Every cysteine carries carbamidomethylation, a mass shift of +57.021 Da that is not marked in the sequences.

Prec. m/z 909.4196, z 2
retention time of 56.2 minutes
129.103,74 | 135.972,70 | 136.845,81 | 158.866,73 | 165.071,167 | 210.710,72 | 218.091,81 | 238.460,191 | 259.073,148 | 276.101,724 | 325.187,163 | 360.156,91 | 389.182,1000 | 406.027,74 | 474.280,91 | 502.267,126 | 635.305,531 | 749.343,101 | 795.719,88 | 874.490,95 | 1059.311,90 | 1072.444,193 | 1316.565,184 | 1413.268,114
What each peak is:
635.305	y5
749.343	y6
1072.444	y8
1316.565	y10
276.101	b2
389.182	b3
502.267	b4
129.103	y1-H2O
259.073	b2-NH3
325.187	b3-CH4SO
360.156	int(PDF)
Call: M(ox)QLIMLCYNPDFEK (highly likely, 90%)
Monoisotopic mass: 1816.8198 Da; Precursor error: +2.7 ppm; Neutral mass: 1816.825 Da

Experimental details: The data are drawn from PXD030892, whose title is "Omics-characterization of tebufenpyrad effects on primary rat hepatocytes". Species: Rattus norvegicus. Conditions of this sample: treatment: vehicle (DMSO); dose: 0 µM (1% DMSO); time: 24 h. Proteolysis was carried out with trypsin. The mass spectrometer was Q Exactive.